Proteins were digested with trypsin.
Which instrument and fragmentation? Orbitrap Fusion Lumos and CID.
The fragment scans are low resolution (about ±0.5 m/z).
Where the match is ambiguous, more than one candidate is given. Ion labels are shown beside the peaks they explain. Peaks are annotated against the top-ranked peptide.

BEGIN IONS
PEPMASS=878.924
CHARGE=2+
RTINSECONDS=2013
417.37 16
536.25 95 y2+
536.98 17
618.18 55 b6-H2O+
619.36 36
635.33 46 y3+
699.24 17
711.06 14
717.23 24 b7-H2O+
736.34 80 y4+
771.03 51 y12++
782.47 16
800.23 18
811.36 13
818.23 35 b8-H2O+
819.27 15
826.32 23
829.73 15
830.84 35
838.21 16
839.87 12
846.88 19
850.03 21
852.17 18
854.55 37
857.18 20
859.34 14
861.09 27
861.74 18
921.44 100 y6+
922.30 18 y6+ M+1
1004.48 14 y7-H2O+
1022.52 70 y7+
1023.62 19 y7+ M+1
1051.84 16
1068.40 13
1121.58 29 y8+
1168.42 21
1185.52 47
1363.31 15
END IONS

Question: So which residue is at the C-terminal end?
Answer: Lysine (K).

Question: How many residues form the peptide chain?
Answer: 14 amino acid residues.

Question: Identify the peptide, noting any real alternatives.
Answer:
#1 ESTGNM[+15.9949]VTGQTVC[+57.0215]K[+229.1629] (near certain)

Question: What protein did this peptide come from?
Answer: Condensin complex subunit 1 (NCAPD2, Q15021), residues 584 to 597.

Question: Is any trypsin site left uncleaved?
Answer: None present.

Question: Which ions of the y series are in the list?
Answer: y2, y3, y4, y6, y7, y8 and y12.

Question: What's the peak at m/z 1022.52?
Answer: You are looking at y7+ at m/z 1022.52, which corresponds to the last 7 residues (TGQTVCK), charge 1+.